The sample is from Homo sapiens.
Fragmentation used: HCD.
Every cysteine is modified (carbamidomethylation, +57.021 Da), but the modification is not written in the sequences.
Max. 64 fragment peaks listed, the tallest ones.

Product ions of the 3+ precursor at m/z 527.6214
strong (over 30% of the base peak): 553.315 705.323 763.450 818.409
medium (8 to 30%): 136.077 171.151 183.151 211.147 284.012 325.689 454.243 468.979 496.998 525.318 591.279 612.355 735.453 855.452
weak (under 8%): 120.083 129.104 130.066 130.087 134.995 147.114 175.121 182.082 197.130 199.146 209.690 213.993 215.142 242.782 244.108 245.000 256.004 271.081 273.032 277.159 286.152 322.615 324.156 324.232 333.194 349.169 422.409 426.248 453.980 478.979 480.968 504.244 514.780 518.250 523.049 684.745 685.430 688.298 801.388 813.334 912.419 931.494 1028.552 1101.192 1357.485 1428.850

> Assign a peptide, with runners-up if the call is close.
1) [+42.0106]-SRPAVPLLNSNNEK (99%)

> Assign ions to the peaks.
129.104 = y1-H2O, 130.066 = y2-NH3++, 130.087 = y1-NH3, 147.114 = y1, 183.151 = PL-CO internal, 197.130 = VP internal, 211.147 = PL internal, 244.108 = y4-NH3++, 277.159 = b5++, 286.152 = b2, 324.232 = PLL internal, 325.689 = b6++, 426.248 = a4, 454.243 = b4, 504.244 = y4, 514.780 = y9++, 525.318 = a5, 553.315 = b5, 591.279 = y5, 688.298 = y6-NH3, 705.323 = y6, 735.453 = a7, 763.450 = b7, 801.388 = y7-NH3, 818.409 = y7, 931.494 = y8, 1028.552 = y9

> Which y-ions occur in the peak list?
y1, y4, y5, y6, y7, y8 and y9.